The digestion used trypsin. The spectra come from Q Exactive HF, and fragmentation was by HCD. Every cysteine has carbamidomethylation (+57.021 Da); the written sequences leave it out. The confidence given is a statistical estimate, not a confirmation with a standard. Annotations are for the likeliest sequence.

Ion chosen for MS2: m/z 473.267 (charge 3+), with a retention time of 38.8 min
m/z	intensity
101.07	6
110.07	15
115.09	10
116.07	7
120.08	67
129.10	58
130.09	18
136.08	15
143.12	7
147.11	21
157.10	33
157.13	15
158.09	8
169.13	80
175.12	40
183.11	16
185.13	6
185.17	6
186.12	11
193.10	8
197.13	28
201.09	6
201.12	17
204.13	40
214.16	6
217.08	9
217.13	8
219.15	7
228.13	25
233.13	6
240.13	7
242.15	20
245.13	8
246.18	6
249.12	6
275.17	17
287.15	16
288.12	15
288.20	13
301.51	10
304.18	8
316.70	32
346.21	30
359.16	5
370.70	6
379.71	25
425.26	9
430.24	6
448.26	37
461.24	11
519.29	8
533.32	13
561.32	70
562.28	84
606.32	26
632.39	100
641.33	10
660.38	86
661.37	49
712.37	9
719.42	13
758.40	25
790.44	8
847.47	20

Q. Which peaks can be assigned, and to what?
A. 147.11 [y1]; 204.13 [y2]; 275.17 [y3]; 346.21 [y4]; 461.24 [y5]; 562.28 [y6]; 758.40 [y8]; 379.71 [y8^2]; 304.18 [b2]; 561.32 [b5]; 660.38 [b6]; 129.10 [y1-H2O]; 130.09 [y1-NH3]; 186.12 [y2-H2O]; 370.70 [y8-H2O^2]; 287.15 [b2-NH3]; 533.32 [a5]; 632.39 [a6]; 288.12 [internal TDA]; 359.16 [internal TDAA]; 120.08 [immonium F]

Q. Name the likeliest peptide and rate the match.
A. FRISGVPVTDAAGK
Certainty: 0.99

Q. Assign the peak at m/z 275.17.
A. You are looking at y3 at m/z 275.17, which corresponds to the last 3 residues (AGK), charge 1+.

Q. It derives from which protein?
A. Inosine-5'-monophosphate dehydrogenase (guaB, A0ABY6IA49), residues 123 to 136.

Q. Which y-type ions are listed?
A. y1, y2, y3, y4, y5, y6 and y8.

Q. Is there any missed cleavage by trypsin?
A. 1 (after R2).